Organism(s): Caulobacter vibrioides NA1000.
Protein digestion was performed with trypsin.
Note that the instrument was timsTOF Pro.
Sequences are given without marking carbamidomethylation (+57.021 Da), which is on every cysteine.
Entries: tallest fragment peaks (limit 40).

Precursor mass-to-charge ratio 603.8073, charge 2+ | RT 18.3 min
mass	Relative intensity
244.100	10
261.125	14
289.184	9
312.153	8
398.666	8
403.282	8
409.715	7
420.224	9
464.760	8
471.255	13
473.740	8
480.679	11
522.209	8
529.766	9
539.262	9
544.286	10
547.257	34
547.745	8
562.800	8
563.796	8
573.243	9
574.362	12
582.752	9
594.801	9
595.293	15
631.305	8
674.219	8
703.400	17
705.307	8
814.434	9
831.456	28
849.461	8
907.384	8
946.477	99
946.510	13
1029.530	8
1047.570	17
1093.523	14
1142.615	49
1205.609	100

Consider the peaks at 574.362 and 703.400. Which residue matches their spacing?
It works out to 129.038, which fits glutamate (E) (residue mass 129.043).

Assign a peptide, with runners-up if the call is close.
#1 LM(+15.99)DQETALAAK (0.99)

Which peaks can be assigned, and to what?
y9 at 946.477 | y10²⁺ at 547.257 | y8 at 831.456 | y7 at 703.400 | prec-NH3²⁺ at 595.293 | y10 at 1093.523 | b2 at 261.125 | y6 at 574.362 | prec-H2O²⁺ at 594.801 | y3 at 289.184 | y8-NH3 at 814.434 | b3-CH4SO at 312.153 | y9²⁺ at 473.740

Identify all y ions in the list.
y3, y6, y7, y8, y9 and y10.

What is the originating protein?
Conserved hypothetical cytosolic protein (CCNA_01139, A0A0H3C6K4), residues 179 to 189.